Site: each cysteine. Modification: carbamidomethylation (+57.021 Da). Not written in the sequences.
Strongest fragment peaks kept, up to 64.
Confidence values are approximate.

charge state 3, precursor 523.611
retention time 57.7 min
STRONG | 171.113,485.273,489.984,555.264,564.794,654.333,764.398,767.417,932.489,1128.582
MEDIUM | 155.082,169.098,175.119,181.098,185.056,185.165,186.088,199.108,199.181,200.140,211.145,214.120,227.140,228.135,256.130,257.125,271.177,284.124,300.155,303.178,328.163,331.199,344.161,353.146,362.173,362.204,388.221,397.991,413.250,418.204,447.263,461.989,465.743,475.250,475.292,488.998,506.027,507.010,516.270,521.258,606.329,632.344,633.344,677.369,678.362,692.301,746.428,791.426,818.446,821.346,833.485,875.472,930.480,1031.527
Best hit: AAAGGIPTYIVHDAGR
ID confidence: very high, 99%
Modifications: none | Formula: C69H109N21O21 | Protein match: peptidyl-tRNA hydrolase (CHLRE_17g747297v5, A0A2K3CS54) | Protein positions: 143-158 | Residues the ladder does not order: A14-G15
Assigned peaks: y10^2 = 564.79, y10 = 1128.58, y6 = 654.33, y5 = 555.26, y7 = 767.42, y3 = 303.18, y8 = 930.48, y9 = 1031.53, y1 = 175.12, int(PTY) = 362.17, int(PTY-18) = 344.16, y4 = 418.20, y8^2 = 465.74, int(AGG) = 186.09, int(AAGG) = 257.13, y9^2 = 516.27, b5 = 328.16, b3 = 214.12, y13^2 = 678.36, int(GGI) = 228.14
Likely co-fragmented peptide: IGELFPGPSK (2+), giving b2 = 171.11, b3 = 300.16, y3 = 331.20, y4 = 388.22, y5 = 485.27, y6 = 632.34

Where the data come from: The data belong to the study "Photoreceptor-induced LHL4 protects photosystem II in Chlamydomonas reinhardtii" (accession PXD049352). Sample origin: Chlamydomonas reinhardtii. Proteins were digested with trypsin. Mass spectrometer used: Orbitrap Exploris 480.